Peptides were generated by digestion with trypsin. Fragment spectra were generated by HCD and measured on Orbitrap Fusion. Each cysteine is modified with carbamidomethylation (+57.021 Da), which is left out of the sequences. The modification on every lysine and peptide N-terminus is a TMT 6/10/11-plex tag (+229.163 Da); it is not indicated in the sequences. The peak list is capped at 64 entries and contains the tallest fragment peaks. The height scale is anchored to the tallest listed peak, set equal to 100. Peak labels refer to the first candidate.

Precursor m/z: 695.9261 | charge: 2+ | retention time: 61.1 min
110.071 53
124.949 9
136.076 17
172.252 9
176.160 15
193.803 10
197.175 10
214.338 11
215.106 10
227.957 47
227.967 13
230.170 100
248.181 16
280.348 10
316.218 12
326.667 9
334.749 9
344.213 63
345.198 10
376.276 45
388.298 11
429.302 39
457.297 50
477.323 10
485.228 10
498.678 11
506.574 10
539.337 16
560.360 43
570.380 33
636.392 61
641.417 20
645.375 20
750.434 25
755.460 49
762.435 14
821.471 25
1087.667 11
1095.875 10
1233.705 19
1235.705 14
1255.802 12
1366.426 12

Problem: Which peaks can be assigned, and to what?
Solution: y1+ 376.276; y2+ 539.337; y3+ 636.392; y4+ 750.434; y5+ 821.471; b1+ 344.213; b2+ 457.297; b3+ 570.380; b4+ 641.417; b5+ 755.460; a1+ 316.218; a2+ 429.302; Imm-Y 136.076; cleaved tag 230.170

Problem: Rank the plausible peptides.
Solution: NILANPYK
Assignment confidence: 0.99
Lower-ranked matches: none close

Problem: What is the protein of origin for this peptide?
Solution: Uncharacterized protein (Dmel\CG42487, E1JIZ7), residues 23 to 30.

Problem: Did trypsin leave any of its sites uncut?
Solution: None.

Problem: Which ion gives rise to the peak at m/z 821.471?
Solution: m/z 821.471 corresponds to y5+, i.e. the last 5 residues (ANPYK), charge 1+.